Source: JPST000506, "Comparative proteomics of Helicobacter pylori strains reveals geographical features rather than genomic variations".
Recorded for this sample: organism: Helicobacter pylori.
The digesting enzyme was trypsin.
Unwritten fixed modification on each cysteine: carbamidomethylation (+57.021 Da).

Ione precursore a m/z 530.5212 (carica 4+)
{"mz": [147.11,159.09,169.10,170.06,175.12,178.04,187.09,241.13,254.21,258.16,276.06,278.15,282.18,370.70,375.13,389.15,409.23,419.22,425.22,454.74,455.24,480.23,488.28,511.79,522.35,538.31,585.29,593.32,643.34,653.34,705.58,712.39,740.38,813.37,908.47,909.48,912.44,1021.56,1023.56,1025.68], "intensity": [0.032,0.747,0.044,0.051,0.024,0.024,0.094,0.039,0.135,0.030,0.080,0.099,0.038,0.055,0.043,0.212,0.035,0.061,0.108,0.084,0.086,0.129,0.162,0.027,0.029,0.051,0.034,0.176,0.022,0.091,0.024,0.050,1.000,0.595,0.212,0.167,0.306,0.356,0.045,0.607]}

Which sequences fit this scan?
RAHDLFPALWVCDLFMK (prob. 99%)

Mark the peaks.
b6: 740.38
W immonium: 159.09
y6: 813.37
b9: 1021.56
y7: 912.44
b8: 908.47
int. CDL: 389.15
b5: 593.32
b4: 480.23
y3: 425.22
y2: 278.15
y5: 653.34
b8^2+ M+1: 455.24
b8^2+: 454.74
int. CD: 276.06
b7^2+: 419.22
b6^2+: 370.70
y4: 538.31
a6: 712.39
int. PA: 169.10
int. VCD: 375.13
int. PAL: 282.18
y1: 147.11

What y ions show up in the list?
y1, y2, y3, y4, y5, y6 and y7.

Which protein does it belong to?
Ribonucleoside-diphosphate reductase subunit alpha (nrdA, Q9ZLF9, Helicobacter pylori), residues 320 to 336.

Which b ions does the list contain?
b4, b5, b6, b7, b8 and b9.